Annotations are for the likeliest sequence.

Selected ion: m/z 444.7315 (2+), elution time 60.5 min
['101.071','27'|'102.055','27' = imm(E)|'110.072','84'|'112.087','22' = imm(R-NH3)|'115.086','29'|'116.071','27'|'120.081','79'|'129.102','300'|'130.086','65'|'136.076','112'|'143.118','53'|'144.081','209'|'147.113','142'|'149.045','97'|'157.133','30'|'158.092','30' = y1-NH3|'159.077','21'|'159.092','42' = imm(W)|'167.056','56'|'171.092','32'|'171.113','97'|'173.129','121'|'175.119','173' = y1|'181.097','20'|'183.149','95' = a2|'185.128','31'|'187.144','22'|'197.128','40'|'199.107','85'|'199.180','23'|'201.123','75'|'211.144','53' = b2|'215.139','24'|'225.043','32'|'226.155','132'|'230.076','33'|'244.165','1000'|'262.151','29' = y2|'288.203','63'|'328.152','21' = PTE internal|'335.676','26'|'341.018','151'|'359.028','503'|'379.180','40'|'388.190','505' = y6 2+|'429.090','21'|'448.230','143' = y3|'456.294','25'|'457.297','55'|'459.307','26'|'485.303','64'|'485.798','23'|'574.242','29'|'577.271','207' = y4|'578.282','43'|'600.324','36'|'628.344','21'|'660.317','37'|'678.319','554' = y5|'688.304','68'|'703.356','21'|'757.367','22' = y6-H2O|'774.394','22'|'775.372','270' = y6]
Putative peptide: LPTEWSR
Reliability: 0.99
Next best: none close
Modified residues: none; Formula: C40H61N11O12; Precursor mass error: -1.9 ppm; Bonds covered: 6 of 6; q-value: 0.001; Species: Mus musculus; Measured neutral mass: 887.448 Da

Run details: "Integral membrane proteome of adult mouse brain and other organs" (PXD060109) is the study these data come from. Sample species: Mus musculus. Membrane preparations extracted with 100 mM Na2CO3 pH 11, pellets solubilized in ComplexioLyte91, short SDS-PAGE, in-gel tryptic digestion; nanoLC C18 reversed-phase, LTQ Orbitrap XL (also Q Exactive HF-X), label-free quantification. The digestion used trypsin.